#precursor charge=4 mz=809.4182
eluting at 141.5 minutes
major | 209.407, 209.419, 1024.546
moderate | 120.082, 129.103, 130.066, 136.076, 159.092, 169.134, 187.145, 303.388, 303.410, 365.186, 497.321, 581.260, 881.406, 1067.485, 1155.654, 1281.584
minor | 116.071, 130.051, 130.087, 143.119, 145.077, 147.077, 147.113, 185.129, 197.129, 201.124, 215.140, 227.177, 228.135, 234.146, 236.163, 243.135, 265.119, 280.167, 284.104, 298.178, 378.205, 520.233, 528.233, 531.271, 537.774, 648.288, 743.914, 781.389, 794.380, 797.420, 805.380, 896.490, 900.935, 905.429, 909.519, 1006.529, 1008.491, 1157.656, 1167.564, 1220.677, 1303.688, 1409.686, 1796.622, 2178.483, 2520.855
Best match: GAVLRPSLDDPVTIEYVKDVWSNVTDMSK
ID confidence: 99%
Chemical formula: C143H228N36O47S; Theoretical neutral mass: 3233.6278 Da; Protein match: Peroxisomal multifunctional enzyme type 2 (Mfe2, Q9VXJ0); Position in protein: 257-285; Measured neutral mass: 3233.644 Da; Residues the ladder does not order: G1-V3, L4-R5, P6-D9, P11-V12, T13-I14, E15-V17, D19-V20, N23-V24, T25-D26
Fragment ions: 129.103 [y1-18] | 130.087 [y1-17] | 136.076 [Y immonium] | 147.113 [y1] | 159.092 [W immonium] | 228.135 [b3] | 234.146 [y2] | 280.167 [int PSL-18] | 298.178 [int PSL] | 365.186 [y3] | 497.321 [b5] | 528.233 [int PSLDD] | 581.260 [y5] | 794.380 [y7] | 881.406 [y8] | 900.935 [y15(2+)] | 909.519 [b9] | 1006.529 [b10-18] | 1024.546 [b10] | 1067.485 [y9] | 1220.677 [b12] | 1281.584 [y11] | 1409.686 [y12]

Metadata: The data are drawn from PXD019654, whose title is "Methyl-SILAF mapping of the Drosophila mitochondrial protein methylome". The origin of the sample is Drosophila melanogaster. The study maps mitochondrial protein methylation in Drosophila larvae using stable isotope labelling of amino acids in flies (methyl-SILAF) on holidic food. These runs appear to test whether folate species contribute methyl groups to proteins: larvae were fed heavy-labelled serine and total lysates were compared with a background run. Larvae grown on holidic food with light or isotope-labelled serine; total larval proteins reduced, alkylated, trypsin-digested, desalted on C18; LC-MS/MS on Q Exactive HF. The digest was prepared with trypsin. Fragmentation method: HCD.